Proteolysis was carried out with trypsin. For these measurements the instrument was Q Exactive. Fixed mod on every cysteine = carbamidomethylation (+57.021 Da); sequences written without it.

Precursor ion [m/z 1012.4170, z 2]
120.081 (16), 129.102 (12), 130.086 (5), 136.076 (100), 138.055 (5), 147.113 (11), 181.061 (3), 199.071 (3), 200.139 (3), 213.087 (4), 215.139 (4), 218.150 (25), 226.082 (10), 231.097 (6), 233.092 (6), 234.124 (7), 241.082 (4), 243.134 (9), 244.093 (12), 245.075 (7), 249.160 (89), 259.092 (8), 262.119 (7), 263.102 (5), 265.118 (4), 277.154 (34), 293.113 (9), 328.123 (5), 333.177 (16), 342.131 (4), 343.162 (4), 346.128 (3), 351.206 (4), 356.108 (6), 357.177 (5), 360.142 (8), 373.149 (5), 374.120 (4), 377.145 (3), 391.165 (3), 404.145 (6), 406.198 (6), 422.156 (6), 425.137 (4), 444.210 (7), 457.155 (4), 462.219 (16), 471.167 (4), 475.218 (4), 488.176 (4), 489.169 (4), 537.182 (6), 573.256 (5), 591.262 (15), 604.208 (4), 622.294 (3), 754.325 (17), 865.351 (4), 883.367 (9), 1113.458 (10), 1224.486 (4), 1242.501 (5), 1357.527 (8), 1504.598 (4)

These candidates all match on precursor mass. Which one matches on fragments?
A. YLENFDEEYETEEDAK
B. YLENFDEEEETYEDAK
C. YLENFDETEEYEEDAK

C, namely YLENFDETEEYEEDAK. Compare the matched b and y ions: 11 for A, 10 for B and 13 for C.

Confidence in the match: very high, 99%
Marked peaks:
  147.113 y1 +K
  218.150 y2 +A
  333.177 y3 +D
  462.219 y4 +E
  591.262 y5 +E
  754.325 y6 +Y
  883.367 y7 +E
  1113.458 y9 +TE
  1242.501 y10 +E
  1357.527 y11 +D
  1504.598 y12 +F
  277.154 b2 +YL
  406.198 b3 +E
  129.102 y1-H2O
  130.086 y1-NH3
  200.139 y2-H2O
  444.210 y4-H2O
  573.256 y5-H2O
  865.351 y7-H2O
  1224.486 y10-H2O
  249.160 a2
  213.087 internal ET-H2O
  215.139 internal LE-CO
  226.082 internal EN-H2O
  231.097 internal ET
  234.124 internal NF-CO
  241.082 internal EE-H2O
  243.134 internal LE
  244.093 internal EN
  245.075 internal DE
  259.092 internal EE
  262.119 internal NF
  263.102 internal FD
  265.118 internal EY-CO
  293.113 internal EY
  342.131 internal ETE-H2O
  356.108 internal EED-H2O
  357.177 internal LEN
  360.142 internal ETE
  374.120 internal EED
  377.145 internal NFD
  404.145 internal EEY-H2O
  422.156 internal EEY
  537.182 internal YEED
  120.081 imm. F
  136.076 imm. Y